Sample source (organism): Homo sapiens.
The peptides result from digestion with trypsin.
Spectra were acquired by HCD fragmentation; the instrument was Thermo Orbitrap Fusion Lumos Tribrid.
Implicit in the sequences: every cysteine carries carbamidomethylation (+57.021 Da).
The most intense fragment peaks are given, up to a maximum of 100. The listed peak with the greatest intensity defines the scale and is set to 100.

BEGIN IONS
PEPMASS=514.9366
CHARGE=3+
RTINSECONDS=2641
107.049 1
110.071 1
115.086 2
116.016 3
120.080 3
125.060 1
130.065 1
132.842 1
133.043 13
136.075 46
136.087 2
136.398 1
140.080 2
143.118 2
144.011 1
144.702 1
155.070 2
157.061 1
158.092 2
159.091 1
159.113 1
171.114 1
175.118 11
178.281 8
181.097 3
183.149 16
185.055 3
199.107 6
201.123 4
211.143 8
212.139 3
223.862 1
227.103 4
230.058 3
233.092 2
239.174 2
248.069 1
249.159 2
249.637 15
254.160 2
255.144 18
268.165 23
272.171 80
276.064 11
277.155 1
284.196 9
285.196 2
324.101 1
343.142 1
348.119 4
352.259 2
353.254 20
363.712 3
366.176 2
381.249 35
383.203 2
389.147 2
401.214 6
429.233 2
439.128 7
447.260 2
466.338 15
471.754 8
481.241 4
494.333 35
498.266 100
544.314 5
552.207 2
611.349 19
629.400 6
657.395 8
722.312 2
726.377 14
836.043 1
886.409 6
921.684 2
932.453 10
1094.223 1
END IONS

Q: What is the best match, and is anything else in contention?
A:
1) PIGLLYCDLPEPR 0.99

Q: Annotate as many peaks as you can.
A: 133.043 -> imm C(cam), 136.075 -> imm Y, 143.118 -> IG-CO internal, 158.092 -> y1-NH3, 171.114 -> IG internal, 175.118 -> y1, 183.149 -> a2, 199.107 -> PE-CO internal, 211.143 -> b2, 227.103 -> PE internal, 248.069 -> CD-CO internal, 249.159 -> LY-CO internal, 249.637 -> y4++, 254.160 -> y2-H2O, 255.144 -> y2-NH3, 268.165 -> b3, 272.171 -> y2, 276.064 -> CD internal, 277.155 -> LY internal, 284.196 -> IGL internal, 324.101 -> YC internal, 353.254 -> a4, 381.249 -> b4, 383.203 -> y3-H2O, 389.147 -> CDL internal, 401.214 -> y3, 439.128 -> YCD internal, 447.260 -> GLLY internal, 466.338 -> a5, 481.241 -> y4-NH3, 494.333 -> b5, 498.266 -> y4, 552.207 -> LYCD internal, 611.349 -> y5, 629.400 -> a6, 657.395 -> b6, 726.377 -> y6, 886.409 -> y7, 932.453 -> b8

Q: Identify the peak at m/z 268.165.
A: The annotation at m/z 268.165 is b3, which stands for the first 3 residues (PIG), charge 1+.

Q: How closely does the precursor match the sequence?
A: From the calculated m/z, 514.9377, an error of -2.1 ppm follows.

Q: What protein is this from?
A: Serotransferrin (TF, P02787), residues 150 to 162.

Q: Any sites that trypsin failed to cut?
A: None.